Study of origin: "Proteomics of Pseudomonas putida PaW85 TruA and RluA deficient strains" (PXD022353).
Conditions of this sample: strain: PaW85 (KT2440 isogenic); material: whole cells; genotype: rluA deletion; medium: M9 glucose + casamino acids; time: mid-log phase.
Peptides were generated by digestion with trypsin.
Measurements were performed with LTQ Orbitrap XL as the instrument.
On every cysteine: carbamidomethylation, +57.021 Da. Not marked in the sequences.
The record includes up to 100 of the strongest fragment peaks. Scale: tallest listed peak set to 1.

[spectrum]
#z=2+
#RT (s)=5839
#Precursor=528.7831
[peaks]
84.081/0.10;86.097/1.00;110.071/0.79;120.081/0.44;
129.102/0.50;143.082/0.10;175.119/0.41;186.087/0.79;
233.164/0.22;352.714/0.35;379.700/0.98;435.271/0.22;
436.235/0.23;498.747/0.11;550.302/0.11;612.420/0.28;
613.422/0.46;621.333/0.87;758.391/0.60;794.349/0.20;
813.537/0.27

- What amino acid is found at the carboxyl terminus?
  That is arginine (R).

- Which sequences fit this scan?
  #1 ANLHADLFR, 0.95

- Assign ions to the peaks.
  86.097	immonium L/I
379.700	y6^2
621.333	y5
186.087	b2
110.071	immonium H
758.391	y6
120.081	immonium F
175.119	y1
436.235	b4
435.271	y3
550.302	y4

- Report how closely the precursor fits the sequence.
  We calculate m/z 528.7829, so the error is +0.4 ppm.

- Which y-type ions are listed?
  y1, y3, y4, y5 and y6.